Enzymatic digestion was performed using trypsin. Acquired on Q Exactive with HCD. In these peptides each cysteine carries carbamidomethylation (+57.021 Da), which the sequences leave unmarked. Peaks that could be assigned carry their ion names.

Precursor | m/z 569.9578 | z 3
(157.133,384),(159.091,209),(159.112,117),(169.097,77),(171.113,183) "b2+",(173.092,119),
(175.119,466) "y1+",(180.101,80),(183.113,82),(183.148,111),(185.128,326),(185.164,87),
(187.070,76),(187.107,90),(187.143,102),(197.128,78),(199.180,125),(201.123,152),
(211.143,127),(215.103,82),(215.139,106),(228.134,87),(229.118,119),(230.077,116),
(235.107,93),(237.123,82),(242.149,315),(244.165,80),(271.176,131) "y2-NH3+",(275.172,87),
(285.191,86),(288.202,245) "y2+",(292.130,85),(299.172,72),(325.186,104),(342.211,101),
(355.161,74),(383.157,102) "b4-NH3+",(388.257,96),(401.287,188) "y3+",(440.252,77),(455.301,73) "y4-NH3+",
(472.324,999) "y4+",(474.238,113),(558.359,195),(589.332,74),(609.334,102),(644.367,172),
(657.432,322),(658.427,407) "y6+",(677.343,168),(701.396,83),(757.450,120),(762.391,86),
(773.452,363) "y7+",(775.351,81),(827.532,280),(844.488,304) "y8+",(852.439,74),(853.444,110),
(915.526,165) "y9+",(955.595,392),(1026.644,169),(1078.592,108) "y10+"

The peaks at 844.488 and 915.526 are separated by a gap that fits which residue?
A difference of 71.038 is observed; it matches alanine (A), residue mass 71.037.

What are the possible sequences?
GLNDETYAADSVALIR (secure, 99%)

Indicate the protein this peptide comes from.
Villin-3-like (LOC104245759, A0A1U7YCN8, Nicotiana sylvestris), residues 507 to 522 (shared; other genes: 3).

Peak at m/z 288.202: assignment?
Assignment for m/z 288.202: y2+, i.e. the last 2 residues (IR), charge 1+.

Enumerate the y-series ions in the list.
y1, y2, y3, y4, y6, y7, y8, y9 and y10.